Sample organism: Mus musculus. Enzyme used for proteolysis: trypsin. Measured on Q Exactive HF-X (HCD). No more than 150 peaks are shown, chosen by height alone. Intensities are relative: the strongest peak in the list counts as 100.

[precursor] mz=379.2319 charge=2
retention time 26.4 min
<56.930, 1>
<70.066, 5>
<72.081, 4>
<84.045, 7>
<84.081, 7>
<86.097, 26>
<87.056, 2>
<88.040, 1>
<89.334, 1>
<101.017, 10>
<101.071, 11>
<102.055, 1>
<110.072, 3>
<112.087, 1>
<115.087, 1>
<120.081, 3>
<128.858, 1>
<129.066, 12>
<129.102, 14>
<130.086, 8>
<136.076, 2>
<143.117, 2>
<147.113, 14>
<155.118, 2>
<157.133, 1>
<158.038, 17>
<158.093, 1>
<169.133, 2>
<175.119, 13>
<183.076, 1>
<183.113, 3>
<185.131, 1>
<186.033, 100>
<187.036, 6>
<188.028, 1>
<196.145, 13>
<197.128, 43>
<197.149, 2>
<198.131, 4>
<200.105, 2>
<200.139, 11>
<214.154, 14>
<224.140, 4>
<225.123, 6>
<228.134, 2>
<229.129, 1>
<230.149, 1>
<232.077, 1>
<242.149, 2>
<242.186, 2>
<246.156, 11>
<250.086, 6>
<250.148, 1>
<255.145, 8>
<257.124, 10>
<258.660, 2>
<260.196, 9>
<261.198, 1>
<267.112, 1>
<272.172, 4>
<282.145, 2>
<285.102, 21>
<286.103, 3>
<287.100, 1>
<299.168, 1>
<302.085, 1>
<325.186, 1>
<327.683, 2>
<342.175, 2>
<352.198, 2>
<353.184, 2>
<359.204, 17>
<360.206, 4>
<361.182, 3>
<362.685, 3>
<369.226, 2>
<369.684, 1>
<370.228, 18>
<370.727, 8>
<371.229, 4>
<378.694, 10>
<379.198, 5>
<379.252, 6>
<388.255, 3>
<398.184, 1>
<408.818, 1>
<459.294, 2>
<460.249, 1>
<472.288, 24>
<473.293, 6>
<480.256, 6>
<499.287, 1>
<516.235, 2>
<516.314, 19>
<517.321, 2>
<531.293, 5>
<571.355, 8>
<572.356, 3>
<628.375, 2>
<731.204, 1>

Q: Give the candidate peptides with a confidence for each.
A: {"QIGAQLK": 0.99}

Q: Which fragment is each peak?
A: imm Q-NH3 at 84.045, imm K-NH3 at 84.081, imm L/I at 86.097, a(1) at 101.071, y(1)-H2O at 129.102, y(1)-NH3 at 130.086, y(1) at 147.113, a(2) at 214.154, b(2)-H2O at 224.140, b(2)-NH3 at 225.123, y(4)(2+) at 230.149, b(2) at 242.149, y(2)-H2O at 242.186, y(5)-NH3(2+) at 250.148, internal GAQ at 257.124, y(5)(2+) at 258.660, y(2) at 260.196, y(2) 13C at 261.198, b(3)-NH3 at 282.145, b(3) at 299.168, b(4)-H2O at 352.198, b(4)-NH3 at 353.184, prec-H2O(2+) at 370.228, prec-H2O(2+) 13C at 370.727, prec-H2O(2+) 13C2 at 371.229, y(3) at 388.255, y(4) at 459.294, b(5)-H2O at 480.256, y(5)-NH3 at 499.287, y(5) at 516.314, y(5) 13C at 517.321

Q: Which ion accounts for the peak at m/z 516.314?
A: The peak at m/z 516.314 comes from y(5), that is, the last 5 residues (GAQLK), charge 1+.

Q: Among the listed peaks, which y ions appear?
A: y1, y2, y3, y4 and y5.

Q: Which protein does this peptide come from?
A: Uracil phosphoribosyltransferase homolog (Uprt, B1AVZ0), residues 106 to 112.

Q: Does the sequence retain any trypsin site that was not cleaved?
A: None were missed.